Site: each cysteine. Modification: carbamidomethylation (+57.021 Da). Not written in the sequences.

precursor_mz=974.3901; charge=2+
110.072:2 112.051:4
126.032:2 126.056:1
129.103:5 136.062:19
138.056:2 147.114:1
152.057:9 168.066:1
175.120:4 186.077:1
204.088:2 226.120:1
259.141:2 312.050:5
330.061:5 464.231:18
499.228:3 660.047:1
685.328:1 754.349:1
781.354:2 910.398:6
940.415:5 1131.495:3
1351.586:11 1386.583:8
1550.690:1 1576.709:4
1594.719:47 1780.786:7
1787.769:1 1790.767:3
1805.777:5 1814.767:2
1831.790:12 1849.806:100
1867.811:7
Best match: S[+79.9663]ADSRPQTDETTDGMTR
Confidence: 0.70
Close rivals: SADS[+79.9663]RPQTDETTDGMTR 0.30
Protein match: Anoctamin (A0A913YJK1); Protein's organism: Exaiptasia diaphana; Observed mass: 1946.766 Da
Fragment ions (best match): 175.120 is y1 | 259.141 is y2-NH3 | 464.231 is y4 | 499.228 is b5-H3PO4 | 754.349 is y13++ | 781.354 is y7 | 910.398 is y8 | 940.415 is b9-H3PO4 | 1351.586 is y12 | 1386.583 is b13-H3PO4 | 1576.709 is y14-H2O | 1594.719 is y14 | 1780.786 is y16

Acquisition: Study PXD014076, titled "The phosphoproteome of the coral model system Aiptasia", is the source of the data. This one is from Exaiptasia diaphana. The sample: material: whole anemones; extract: TiO2 phosphopeptide enrichment after high pH fractionation. Protease for the digest: trypsin. Fragment m/z values are singly charged equivalents where a charge could be assigned, and as recorded otherwise.